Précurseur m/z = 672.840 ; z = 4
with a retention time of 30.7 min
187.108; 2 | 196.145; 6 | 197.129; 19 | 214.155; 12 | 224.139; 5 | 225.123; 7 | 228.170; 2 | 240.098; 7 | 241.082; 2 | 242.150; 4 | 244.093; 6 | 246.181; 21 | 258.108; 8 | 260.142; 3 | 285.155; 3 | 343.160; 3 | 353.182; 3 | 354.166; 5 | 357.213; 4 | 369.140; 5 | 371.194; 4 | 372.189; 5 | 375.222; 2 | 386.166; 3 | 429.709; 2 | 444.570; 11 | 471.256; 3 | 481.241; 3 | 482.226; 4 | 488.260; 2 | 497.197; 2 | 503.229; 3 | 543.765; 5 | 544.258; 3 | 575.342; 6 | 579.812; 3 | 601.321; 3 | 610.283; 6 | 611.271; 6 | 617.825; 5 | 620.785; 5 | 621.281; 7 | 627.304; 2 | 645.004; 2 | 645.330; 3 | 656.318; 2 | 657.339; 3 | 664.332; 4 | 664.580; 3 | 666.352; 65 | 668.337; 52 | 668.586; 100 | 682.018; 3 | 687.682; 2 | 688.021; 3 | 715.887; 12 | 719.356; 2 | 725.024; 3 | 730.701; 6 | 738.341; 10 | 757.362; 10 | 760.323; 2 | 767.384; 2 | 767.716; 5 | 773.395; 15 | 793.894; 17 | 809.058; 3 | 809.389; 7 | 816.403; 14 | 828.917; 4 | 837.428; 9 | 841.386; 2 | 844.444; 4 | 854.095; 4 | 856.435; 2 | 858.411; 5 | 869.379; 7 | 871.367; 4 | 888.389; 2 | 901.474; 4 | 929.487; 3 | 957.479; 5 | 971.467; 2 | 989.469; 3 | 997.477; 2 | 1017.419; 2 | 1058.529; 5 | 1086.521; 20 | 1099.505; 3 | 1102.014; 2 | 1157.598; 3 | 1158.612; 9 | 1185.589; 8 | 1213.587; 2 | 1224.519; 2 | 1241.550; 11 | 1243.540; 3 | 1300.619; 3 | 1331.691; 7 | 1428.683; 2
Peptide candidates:
- QLEQEQMKQDVPSFRPGDTVEVK 99%
Molecular formula: C115H186N32O40S | Calculated monoisotopic mass: 2687.3225 Da | Cleavages seen: 17 of 22 | Order taken from the database: S13-R15, G17-D18, T19-V20, V22-K23
Peaks accounted for: parent-NH3⁴⁺ (668.59); y12²⁺ (666.35); parent-H2O⁴⁺ (668.34); y2 (246.18); internal VP (197.13); y14²⁺ (773.40); y21³⁺ (816.40); a2 (214.16); y13²⁺ (715.89); b10-NH3 (1241.55); y12³⁺ (444.57); b6-H2O (738.34); y15²⁺ (837.43); internal EQ (258.11); internal EQ-H2O (240.10); b7-H2O (869.38); b2-NH3 (225.12); y12 (1331.69); b10-NH3²⁺ (621.28); internal QD (244.09); b5-H2O (610.28); y19³⁺ (730.70); y5 (575.34); b5-NH3 (611.27); b3-NH3 (354.17); b10-H2O²⁺ (620.79); internal KQD (372.19); y11²⁺ (617.83); b2-H2O (224.14); y15-NH3²⁺ (828.92); b4-NH3 (482.23); y3-H2O (357.21); y22³⁺ (854.10); b2 (242.15); y8 (844.44); y16²⁺ (901.47); b3 (371.19); internal KQDV (471.26); y16³⁺ (601.32); b4-H2O (481.24); internal MKQD (503.23); y18³⁺ 13C (688.02); b3-H2O (353.18); internal QEQ (386.17); y12-H2O²⁺ (657.34); internal QDV (343.16); b19-NH3²⁺ (1099.51); internal MK (260.14); b8-H2O (997.48); y2-H2O (228.17); y17³⁺ (645.00); y3 (375.22); internal PSFR (488.26); b16²⁺ (971.47); y18³⁺ (687.68)

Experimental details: Recorded for this sample: method: data-dependent acquisition. The proteins had been digested by trypsin. Fragmentation: HCD.